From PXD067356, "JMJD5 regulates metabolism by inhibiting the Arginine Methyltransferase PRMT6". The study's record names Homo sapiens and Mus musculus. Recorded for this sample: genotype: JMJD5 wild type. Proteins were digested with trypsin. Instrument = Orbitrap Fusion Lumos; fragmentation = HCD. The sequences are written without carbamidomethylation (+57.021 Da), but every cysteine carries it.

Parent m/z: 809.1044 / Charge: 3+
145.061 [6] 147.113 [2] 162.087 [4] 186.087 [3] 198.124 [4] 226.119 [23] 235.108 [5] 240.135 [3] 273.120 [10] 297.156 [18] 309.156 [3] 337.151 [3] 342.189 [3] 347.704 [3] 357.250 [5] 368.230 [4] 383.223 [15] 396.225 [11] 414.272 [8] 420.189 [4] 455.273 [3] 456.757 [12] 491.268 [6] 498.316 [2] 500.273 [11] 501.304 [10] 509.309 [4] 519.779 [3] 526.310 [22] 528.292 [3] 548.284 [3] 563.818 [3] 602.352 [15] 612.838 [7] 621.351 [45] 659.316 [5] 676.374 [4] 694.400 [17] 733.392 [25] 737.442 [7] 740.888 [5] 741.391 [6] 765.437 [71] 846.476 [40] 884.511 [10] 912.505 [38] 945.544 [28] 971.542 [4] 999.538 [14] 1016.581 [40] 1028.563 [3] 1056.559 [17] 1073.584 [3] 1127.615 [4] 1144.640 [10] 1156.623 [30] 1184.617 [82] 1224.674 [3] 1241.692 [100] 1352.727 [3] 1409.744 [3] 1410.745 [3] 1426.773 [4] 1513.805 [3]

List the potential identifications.
1) NARIAPAAFSGQPQAVIMTSGPLK (0.99)

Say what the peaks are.
145.06 -> internal-SG; 147.11 -> y1; 186.09 -> b2; 198.12 -> internal-QP-CO; 226.12 -> internal-QP; 235.11 -> internal-FS; 240.14 -> internal-APA; 273.12 -> internal-SGQ; 297.16 -> internal-PQA; 342.19 -> b3; 347.70 -> b7^2; 357.25 -> y3; 383.22 -> b8^2; 396.23 -> internal-PQAV; 414.27 -> y4; 420.19 -> internal-FSGQ; 455.27 -> b4; 456.76 -> b9^2; 491.27 -> b10-H2O^2; 498.32 -> a5; 500.27 -> b10^2; 501.30 -> y5; 509.31 -> internal-PQAVI; 519.78 -> b11-H2O^2; 526.31 -> b5; 563.82 -> y11-H2O^2; 602.35 -> y6; 612.84 -> y12-NH3^2; 621.35 -> y12^2; 676.37 -> y13-H2O^2; 694.40 -> b7; 733.39 -> y7; 737.44 -> a8; 740.89 -> b15^2; 741.39 -> b15^2+i; 765.44 -> b8; 846.48 -> y8; 884.51 -> a9; 912.51 -> b9; 945.54 -> y9; 971.54 -> a10; 999.54 -> b10; 1016.58 -> y10; 1028.56 -> a11; 1056.56 -> b11; 1127.62 -> y11-NH3; 1144.64 -> y11; 1156.62 -> a12; 1184.62 -> b12; 1224.67 -> y12-NH3; 1241.69 -> y12; 1352.73 -> y13-NH3; 1426.77 -> y14; 1513.81 -> y15

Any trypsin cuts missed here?
No cut occurred after R3, so the count is 1.

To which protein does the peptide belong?
MLX-interacting protein (MLXIP, Q9HAP2, Homo sapiens), residues 572 to 595.

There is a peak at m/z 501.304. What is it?
mz=501.304; ion=y5; description=the last 5 residues (SGPLK), charge 1+